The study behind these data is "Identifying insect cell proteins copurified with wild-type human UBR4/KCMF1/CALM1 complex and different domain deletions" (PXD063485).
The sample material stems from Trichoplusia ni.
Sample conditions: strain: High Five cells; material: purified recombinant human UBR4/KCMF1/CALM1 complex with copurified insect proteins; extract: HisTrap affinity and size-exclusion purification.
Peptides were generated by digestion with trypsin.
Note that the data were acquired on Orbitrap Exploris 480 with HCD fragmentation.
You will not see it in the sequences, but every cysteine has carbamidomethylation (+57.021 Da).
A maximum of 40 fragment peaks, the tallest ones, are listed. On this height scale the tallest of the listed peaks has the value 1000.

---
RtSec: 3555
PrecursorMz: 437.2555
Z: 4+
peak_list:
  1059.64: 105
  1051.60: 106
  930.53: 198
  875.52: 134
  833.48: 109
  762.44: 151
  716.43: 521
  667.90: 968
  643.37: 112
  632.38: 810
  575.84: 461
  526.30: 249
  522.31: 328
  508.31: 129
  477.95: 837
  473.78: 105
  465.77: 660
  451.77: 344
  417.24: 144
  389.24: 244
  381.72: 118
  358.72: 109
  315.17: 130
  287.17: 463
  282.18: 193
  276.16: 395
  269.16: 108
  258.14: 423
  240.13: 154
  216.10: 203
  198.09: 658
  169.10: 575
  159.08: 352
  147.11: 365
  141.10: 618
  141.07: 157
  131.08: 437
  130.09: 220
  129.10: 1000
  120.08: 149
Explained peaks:
- 147.11: y1 +K
- 276.16: y2 +E
- 389.24: y3 +I
- 1051.60: y9
- 526.30: y9++
- 575.84: y10++ +V
- 632.38: y11++ +L
- 667.90: y12++ +A
- 716.43: y13++ +P
- 477.95: y13+++
- 159.08: b2 +AS
- 216.10: b3 +G
- 315.17: b4 +V
- 129.10: y1-H2O
- 130.09: y1-NH3
- 258.14: y2-H2O
- 141.07: b2-H2O
- 198.09: b3-H2O
- 131.08: a2
- 287.17: a4
- 141.10: internal-PA-CO
- 169.10: internal-PA
- 282.18: internal-PAL
Likeliest peptide: ASGVPALVQARGHIIEK
Match probability: 99%
Alternatives: nothing close
Formula: C77H132N24O22; Bonds covered: 10 of 16; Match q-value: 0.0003; Taxon: Trichoplusia ni; Neutral mass: 1744.993 Da; Termini: one end was not made by the enzyme; Residues whose order the peaks leave open: A1-S2, Q9-I14